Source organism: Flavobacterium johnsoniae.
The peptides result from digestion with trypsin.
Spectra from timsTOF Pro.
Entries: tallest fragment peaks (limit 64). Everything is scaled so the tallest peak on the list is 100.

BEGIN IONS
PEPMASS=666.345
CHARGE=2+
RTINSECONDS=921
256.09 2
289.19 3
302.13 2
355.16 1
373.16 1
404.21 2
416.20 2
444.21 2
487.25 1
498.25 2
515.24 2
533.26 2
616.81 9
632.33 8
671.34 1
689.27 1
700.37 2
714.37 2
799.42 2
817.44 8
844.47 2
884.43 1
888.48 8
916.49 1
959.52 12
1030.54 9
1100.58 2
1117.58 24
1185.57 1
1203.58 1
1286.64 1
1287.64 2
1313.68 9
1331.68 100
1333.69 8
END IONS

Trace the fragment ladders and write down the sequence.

With a charge of 2+, the precursor at m/z 666.345 amounts to 1330.675 Da as a neutral molecule.

y ladder as read from the C-terminus, with water plus a proton (19.018) as the base:
y? 289.19: +270.17 = an unresolved gap
y? 404.21: +115.02 = D
y? 533.26: +129.05 = E
y? 632.33: +99.07 = V
y? 817.44: +185.11 = K(+57.02)
y? 888.48: +71.04 = A
y? 959.52: +71.04 = A
y? 1030.54: +71.02 = A
y? 1117.58: +87.04 = S
Subtract the last y ion from the whole peptide (MH+): 214.10 = a gap consistent with D + V

b ladder as read from the N-terminus, with a proton (1.007) as the base:
b? 302.13: +301.12 = a gap consistent with D + W
b? 444.21: +142.08 = maybe A + A
b? 515.24: +71.03 = A
b? 700.37: +185.13 = K(+57.02)
b? 799.42: +99.05 = V
b? 1185.57: +386.15 = an unresolved gap
Delta (MH+ - H2O - last b): 128.10 = K

Between the cleavages of b 1185.57 and y 289.19, by the precursor mass: 142.07 = maybe A + A

Together the steps give (214.10 Da)SAAAK[Carbamidomethyl]VED(142.07 Da)K, with each open stretch written as its mass.

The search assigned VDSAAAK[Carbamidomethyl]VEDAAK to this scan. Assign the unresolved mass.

The gap of 214.10 is VD, calculated 214.095.
The gap of 142.07 is AA, calculated 142.074.
The whole peptide comes to 1330.673 Da, against 1330.675 measured.

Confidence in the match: 90%
Peaks accounted for: 1331.68 prec, 1117.58 y11, 959.52 y9, 616.81 y12^2, 1030.54 y10, 817.44 y7, 632.33 y6, 888.48 y8, 289.19 y3, 515.24 b6, 799.42 b8, 404.21 y4, 533.26 y5, 700.37 b7, 302.13 b3, 444.21 b5, 487.25 a6, 1185.57 b12, 355.16 b4-18